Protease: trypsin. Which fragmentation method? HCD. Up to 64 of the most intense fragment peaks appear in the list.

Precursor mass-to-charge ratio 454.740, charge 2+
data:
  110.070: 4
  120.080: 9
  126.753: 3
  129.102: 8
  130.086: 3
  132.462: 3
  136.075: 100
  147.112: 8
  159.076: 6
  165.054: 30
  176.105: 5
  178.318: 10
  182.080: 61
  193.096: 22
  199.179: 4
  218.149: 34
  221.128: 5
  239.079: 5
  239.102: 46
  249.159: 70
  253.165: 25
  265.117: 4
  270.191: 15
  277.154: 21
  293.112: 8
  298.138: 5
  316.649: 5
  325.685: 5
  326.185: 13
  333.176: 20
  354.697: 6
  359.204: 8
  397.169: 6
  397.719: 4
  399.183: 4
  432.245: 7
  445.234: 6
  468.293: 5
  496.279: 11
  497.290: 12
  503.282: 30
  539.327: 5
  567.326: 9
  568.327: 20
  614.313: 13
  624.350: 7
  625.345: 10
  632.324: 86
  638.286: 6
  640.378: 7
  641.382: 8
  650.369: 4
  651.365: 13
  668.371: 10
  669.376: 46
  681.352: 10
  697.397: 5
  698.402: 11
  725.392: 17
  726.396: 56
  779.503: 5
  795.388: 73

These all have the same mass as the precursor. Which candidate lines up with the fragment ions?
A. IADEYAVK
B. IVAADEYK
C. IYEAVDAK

Option C, IYEAVDAK.

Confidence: 0.99
Identified fragments:
  147.11 y1
  218.15 y2
  333.18 y3
  432.25 y4
  503.28 y5
  632.32 y6
  795.39 y7
  277.15 b2
  129.10 y1-H2O
  130.09 y1-NH3
  614.31 y6-H2O
  249.16 a2
  265.12 int(YE-CO)
  293.11 int(YE)
  136.08 imm(Y)